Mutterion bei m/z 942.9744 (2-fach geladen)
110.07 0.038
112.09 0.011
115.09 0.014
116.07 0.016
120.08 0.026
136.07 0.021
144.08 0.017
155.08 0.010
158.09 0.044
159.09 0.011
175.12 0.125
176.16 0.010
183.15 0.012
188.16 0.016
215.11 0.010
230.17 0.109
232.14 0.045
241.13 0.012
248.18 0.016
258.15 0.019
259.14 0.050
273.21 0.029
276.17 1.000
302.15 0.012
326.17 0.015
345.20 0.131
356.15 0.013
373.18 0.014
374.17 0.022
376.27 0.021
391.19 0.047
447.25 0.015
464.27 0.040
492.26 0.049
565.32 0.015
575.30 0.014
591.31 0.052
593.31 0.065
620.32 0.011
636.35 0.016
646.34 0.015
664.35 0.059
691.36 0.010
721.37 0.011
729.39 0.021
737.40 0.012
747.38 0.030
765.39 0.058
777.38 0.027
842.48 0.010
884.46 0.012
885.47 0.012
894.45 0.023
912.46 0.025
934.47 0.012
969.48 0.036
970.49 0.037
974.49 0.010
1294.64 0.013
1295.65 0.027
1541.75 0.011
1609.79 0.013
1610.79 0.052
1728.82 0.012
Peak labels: 112.09 imm(R-NH3), 120.08 imm(F), 155.08 int. GP, 158.09 y(1)-NH3+, 175.12 y(1)+, 230.17 whole tag, 258.15 y(2)-H2O+, 259.14 y(2)-NH3+, 276.17 y(2)+, 302.15 int. FGP, 326.17 int. PLD, 345.20 b(1)+, 373.18 y(3)-H2O+, 374.17 y(3)-NH3+, 391.19 y(3)+, 464.27 a(2)+, 492.26 b(2)+, 565.32 a(3)+, 575.30 b(3)-H2O+, 591.31 y(5)+, 593.31 b(3)+, 636.35 a(4)+, 646.34 b(4)-H2O+, 664.35 b(4)+, 737.40 a(5)+, 747.38 b(5)-H2O+, 765.39 b(5)+, 884.46 a(6)+, 885.47 a(6)+ 13C, 894.45 b(6)-H2O+, 912.46 b(6)+, 934.47 prec-NH3++, 969.48 b(7)+, 970.49 b(7)+ 13C, 1294.64 b(10)+, 1609.79 b(13)+
Best candidate: (+229.16)-DFTATFGPLDSLN(+0.98)TR 99%
Mods: a TMT 6/10/11-plex tag on the N-terminus and deamidation on N13
Molecular formula: C81[13C]4H130N19[15N]O28
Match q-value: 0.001

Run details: Sample species: Mus musculus. The sample: material: CD4+ T cell blasts; extract: streptavidin affinity purification; mixed: p110δ-AviTag vs control pull-down, unstimulated vs TCR-stimulated. Enzyme: trypsin. MS2 spectra: HCD, acquired on Q Exactive Plus.